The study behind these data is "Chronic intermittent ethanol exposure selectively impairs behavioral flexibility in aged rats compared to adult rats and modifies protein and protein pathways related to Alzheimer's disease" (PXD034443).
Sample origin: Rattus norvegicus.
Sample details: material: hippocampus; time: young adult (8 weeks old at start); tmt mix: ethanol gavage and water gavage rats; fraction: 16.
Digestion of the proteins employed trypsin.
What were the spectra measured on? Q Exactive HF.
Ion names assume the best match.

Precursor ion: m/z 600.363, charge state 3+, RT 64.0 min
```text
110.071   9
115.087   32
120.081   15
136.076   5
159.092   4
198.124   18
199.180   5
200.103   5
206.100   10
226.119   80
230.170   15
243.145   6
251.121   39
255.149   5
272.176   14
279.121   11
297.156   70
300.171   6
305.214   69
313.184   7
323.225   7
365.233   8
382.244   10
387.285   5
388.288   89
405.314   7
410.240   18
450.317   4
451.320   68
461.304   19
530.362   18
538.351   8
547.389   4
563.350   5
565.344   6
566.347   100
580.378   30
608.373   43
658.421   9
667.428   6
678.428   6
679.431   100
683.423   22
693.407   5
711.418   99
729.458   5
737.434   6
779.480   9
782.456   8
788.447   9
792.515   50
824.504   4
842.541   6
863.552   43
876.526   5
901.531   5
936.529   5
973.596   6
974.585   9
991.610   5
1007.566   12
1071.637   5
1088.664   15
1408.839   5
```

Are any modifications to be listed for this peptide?
Yes; a TMTpro tag on K3 and a TMTpro tag on K10.

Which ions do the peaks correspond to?
mz,ion
451.32,y1
566.35,y2
679.43,y3
792.52,y4
863.55,y5
991.61,y6
1088.66,y7
711.42,b3
936.53,b5
1007.57,b6
973.60,y6-18
974.59,y6-17
1071.64,y7-17
693.41,b3-18
251.12,a2
683.42,a3
198.12,int. PQ-28
200.10,int. QA
226.12,int. PQ
297.16,int. PQA
410.24,int. PQAL
530.36,int. K(+304.21)P
580.38,int. FK(+304.21)
658.42,int. K(+304.21)PQ
729.46,int. K(+304.21)PQA
120.08,imm. F
305.21,cleaved tag

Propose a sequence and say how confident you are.
MFK(+304.21)PQALLDK(+304.21) (high, 99%)